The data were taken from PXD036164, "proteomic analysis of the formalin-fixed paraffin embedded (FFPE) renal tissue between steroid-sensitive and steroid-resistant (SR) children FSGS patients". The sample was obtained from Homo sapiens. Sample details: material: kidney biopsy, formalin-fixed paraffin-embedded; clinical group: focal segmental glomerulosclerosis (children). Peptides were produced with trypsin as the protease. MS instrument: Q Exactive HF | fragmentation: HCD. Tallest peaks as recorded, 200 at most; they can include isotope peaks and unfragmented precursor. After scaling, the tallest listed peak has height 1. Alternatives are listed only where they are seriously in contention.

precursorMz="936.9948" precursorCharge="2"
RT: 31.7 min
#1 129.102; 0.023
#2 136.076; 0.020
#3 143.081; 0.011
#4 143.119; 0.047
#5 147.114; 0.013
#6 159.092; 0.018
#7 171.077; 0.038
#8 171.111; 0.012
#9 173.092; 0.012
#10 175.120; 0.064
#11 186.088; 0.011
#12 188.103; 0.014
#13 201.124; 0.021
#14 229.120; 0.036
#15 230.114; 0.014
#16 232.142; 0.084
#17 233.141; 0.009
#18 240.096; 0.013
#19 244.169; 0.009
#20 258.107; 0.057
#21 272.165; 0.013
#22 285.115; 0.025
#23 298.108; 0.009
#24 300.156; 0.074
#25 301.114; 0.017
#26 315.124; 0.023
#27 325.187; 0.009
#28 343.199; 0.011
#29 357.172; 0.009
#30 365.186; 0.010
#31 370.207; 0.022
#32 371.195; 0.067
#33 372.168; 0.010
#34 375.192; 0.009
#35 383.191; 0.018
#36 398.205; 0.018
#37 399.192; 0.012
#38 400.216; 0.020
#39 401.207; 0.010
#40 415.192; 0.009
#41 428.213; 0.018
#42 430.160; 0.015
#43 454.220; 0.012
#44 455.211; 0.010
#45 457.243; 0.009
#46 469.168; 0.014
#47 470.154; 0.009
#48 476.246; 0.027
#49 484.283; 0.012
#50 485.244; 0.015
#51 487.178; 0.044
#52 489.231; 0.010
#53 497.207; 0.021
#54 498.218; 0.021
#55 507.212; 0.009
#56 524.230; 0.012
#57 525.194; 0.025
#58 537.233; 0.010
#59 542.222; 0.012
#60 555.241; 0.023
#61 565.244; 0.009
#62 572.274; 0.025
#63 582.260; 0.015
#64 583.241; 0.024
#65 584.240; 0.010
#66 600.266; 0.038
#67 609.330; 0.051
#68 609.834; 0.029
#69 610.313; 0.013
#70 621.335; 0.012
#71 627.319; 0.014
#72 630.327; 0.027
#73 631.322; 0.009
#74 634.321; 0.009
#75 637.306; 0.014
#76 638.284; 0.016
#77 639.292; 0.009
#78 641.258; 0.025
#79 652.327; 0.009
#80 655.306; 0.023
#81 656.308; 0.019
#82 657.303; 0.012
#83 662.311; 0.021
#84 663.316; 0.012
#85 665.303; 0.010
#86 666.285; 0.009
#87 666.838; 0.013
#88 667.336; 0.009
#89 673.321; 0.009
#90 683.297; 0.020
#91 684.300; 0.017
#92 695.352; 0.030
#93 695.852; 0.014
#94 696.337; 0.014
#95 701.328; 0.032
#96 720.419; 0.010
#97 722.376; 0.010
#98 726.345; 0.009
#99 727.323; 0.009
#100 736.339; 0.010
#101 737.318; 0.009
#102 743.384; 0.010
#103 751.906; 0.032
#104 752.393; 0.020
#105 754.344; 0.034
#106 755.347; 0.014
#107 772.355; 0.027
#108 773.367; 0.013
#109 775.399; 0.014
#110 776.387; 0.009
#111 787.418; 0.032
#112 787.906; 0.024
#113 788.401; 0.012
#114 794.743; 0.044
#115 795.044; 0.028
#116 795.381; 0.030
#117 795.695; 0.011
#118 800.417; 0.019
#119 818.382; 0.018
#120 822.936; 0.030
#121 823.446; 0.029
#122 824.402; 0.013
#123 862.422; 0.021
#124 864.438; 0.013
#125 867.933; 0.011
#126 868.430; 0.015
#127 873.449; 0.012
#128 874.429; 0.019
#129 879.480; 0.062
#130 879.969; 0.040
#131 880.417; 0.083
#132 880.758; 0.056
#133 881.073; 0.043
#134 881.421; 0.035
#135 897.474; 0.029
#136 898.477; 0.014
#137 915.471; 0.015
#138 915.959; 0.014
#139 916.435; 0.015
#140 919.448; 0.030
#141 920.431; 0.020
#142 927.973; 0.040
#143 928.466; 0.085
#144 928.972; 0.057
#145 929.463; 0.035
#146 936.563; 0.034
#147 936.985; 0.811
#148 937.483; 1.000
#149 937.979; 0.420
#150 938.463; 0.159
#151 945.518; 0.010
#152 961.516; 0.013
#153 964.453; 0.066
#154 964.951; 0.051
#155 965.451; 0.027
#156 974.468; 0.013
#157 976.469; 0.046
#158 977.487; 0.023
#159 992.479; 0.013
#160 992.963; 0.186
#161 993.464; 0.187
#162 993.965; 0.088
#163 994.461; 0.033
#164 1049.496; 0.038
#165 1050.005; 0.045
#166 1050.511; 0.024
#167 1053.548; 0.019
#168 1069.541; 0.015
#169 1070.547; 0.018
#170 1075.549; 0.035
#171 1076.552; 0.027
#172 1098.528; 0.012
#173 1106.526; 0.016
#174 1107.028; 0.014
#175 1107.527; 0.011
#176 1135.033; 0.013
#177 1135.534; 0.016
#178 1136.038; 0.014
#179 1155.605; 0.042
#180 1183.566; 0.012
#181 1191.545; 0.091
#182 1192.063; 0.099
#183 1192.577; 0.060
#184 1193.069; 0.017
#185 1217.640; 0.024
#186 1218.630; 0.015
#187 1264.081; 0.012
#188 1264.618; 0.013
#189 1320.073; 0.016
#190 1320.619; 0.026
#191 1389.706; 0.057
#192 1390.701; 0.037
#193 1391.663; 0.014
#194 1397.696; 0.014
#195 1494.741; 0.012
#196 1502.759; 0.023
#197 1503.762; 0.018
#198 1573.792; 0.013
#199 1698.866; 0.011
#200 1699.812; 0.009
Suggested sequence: DLAALGDK[Methyl]VNSLGETAER
Certainty: 0.90
Explained intensity: 16%
Cleavages seen: 14 of 17
Observed mass: 1871.975 Da
Matched peaks: p-NH3^2 (928.466); b3 (300.156); b4 (371.195); y1 (175.120); y17^2 (879.480); p-NH3^2+i (928.972); y13 (1389.706); y11^2 (609.330); y9 (976.469); p-H2O^2 (927.973); y13+i (1390.701); b2 (229.120); y10 (1075.549); y14^2 (751.906); y15^2 (787.418); y16^2 (822.936); y13^2 (695.352); y11^2+i (609.834); y10+i (1076.552); y4 (476.246); y11 (1217.640); y6 (662.311); y8 (862.422); a2 (201.124); y7 (775.399); y13^2+i (695.852); y12^2 (666.838); a3 (272.165); b5 (484.283); y6+i (663.316); a4 (343.199); b17 (1698.866); y14-NH3^2 (743.384); internal-LGET (401.207); y12^2+i (667.336)